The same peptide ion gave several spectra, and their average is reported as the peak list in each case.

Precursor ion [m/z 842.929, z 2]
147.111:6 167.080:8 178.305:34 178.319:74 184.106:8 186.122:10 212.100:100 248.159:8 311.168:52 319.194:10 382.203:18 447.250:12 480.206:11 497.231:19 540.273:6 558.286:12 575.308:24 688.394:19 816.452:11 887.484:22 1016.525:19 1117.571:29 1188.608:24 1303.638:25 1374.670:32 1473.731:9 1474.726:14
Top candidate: PNVADATEAQIQQATK (confidence 99%)
Modified residues: none
Chemical formula: C70H117N21O27
From protein: Cytochrome bd-I ubiquinol oxidase subunit 1 (cydA, P0ABJ9)
Taxon: Escherichia coli
Annotated peaks:
mz,ion
212.100,b(2)
311.168,b(3)
1374.670,y(13)
1117.571,y(10)
1303.638,y(12)
1188.608,y(11)
575.308,y(5)
887.484,y(8)
688.394,y(6)
1016.525,y(9)
497.231,b(5)
382.203,b(4)
1474.726,y(14) iso1
447.250,y(4)
558.286,y(5)-17
480.206,b(5)-17
816.452,y(7)
319.194,y(3)
1473.731,y(14)
248.159,y(2)
184.106,a(2)
147.111,y(1)

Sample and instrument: The sample originates from Escherichia coli. Fragmentation | HCD.